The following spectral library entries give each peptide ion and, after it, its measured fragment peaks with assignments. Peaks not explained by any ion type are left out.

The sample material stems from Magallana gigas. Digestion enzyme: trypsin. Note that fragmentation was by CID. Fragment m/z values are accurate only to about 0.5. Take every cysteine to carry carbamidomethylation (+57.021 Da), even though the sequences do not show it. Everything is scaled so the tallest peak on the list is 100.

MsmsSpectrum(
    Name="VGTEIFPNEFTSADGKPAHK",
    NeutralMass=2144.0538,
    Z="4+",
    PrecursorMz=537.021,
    peaks={500.45: (100, "y14(3+)"), 506.38: (25, "y10(2+)"), 549.49: (51, "y15(3+)"), 579.91: (26, "y11(2+)"), 629.31: (8, "b6-H2O"), 630.30: (4, "b6-H2O 13C"), 644.56: (9, "y12(2+)"), 647.29: (16, "b6"), 648.30: (5, "b6 13C"), 750.03: (26, "y14(2+)"), 987.40: (3, "b9")}
)
Estimated confidence: 0.99

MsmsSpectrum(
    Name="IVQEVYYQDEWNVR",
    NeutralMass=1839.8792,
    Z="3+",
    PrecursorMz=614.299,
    peaks={388.32: (22, "y3"), 448.34: (15, "b7(2+)"), 473.83: (22, "y7(2+)"), 555.36: (92, "y8(2+)"), 569.33: (85, "b5"), 570.29: (36, "b5 13C"), 574.28: (71, "y4"), 575.37: (21, "y4 13C"), 636.93: (100, "y9(2+)"), 686.38: (18, "y10(2+) or y5-NH3"), 703.38: (24, "y5"), 732.26: (78, "b6"), 733.22: (22, "b6 13C"), 814.94: (36, "y12(2+)"), 818.33: (57, "y6"), 819.41: (15, "y6 13C"), 895.46: (19, "b7"), 946.47: (15, "y7")}
)
Estimated confidence: 0.99

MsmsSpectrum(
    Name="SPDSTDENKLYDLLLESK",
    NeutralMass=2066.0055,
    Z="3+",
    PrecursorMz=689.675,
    peaks={535.35: (28, "b10-H2O(2+)"), 589.36: (38, "y5"), 590.32: (17, "y5 13C"), 668.47: (20, "y11(2+)"), 702.41: (19, "y6"), 790.53: (28, "y13(2+)"), 796.52: (28, "b14(2+)"), 817.47: (30, "y7"), 818.48: (18, "y7 13C"), 846.39: (20, "b8"), 853.11: (22, "b15(2+)"), 884.61: (52, "y15(2+)"), 942.12: (100, "y16(2+)"), 974.40: (20, "b9"), 980.44: (38, "y8"), 981.50: (18, "y8 13C")}
)
Estimated confidence: 0.99